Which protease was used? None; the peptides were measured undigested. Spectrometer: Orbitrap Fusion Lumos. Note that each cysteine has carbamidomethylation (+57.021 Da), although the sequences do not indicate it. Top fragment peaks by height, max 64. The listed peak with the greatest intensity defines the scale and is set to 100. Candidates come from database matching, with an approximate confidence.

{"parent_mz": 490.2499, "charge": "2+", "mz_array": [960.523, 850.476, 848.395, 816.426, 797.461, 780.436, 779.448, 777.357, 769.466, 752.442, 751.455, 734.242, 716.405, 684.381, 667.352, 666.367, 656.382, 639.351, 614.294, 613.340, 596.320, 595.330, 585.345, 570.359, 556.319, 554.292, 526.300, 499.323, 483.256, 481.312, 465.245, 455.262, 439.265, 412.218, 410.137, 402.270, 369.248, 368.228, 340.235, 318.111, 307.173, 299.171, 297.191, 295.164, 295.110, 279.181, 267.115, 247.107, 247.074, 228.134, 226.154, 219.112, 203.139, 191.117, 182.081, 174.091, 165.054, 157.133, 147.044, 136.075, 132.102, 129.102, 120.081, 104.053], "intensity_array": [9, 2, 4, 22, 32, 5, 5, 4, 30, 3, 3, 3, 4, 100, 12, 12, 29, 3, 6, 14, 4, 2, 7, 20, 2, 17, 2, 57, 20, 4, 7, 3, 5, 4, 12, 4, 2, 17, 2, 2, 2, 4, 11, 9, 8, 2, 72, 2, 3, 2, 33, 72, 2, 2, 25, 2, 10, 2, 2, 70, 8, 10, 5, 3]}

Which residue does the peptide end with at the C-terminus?
It is leucine or isoleucine (L/I).

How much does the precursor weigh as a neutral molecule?
978.485 Da, calculated as (m/z − 1.00728) × 2.

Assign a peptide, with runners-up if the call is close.
YMDAPKAAL
Chance of being right: 99%
Runners-up: nothing close

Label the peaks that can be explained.
132.102 (y1), 203.139 (y2), 402.270 (y4), 499.323 (y5), 570.359 (y6), 816.426 (y8), 295.110 (b2), 410.137 (b3), 777.357 (b7), 848.395 (b8), 267.115 (a2), 297.191 (int(APK)), 318.111 (int(MDA)), 368.228 (int(APKA)), 412.218 (int(DAPK)), 104.053 (imm. M), 136.075 (imm. Y)

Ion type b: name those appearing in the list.
b2, b3, b7 and b8.